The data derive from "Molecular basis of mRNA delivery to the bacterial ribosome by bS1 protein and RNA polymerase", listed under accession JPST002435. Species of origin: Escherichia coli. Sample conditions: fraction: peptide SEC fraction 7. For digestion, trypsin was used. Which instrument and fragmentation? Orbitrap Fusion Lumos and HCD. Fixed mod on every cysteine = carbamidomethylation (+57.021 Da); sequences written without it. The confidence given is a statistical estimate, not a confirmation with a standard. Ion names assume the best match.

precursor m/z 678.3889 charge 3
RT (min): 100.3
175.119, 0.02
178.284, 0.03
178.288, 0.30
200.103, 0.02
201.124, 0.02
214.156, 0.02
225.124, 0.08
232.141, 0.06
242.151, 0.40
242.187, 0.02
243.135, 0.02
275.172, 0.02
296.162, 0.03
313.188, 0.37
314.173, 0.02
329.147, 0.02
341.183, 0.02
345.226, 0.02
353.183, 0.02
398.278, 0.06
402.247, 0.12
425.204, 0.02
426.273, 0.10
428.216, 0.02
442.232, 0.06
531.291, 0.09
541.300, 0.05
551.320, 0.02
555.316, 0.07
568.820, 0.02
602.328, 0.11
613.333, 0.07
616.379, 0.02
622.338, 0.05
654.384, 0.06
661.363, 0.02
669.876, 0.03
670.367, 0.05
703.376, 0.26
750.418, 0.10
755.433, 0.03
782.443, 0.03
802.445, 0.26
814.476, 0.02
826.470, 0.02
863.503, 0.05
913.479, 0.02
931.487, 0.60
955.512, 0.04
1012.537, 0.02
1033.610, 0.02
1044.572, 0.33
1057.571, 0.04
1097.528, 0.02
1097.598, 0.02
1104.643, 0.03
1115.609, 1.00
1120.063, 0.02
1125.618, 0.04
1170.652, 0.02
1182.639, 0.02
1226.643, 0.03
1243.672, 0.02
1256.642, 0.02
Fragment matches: 275.172 = y2 | 551.320 = y4 | 750.418 = y6 | 863.503 = y7 | 1033.610 = y9 | 1104.643 = y10 | 329.147 = b3 | 428.216 = b4 | 541.300 = b5 | 782.443 = b7 | 1057.571 = b10 | 1170.652 = b11
Top candidate: AEQVLQLFAGLIAQYIQK, 90%
Modified residues: none | Monoisotopic mass: 2032.1357 Da | Precursor mass error: +4.5 ppm | Share of listed intensity explained: 8% | Backbone bonds with an ion: 11 of 17 | Neutral mass: 2032.145 Da | Residues whose order the peaks leave open: A1-Q3, Q6-L7, A13-Q14, Y15-I16, Q17-K18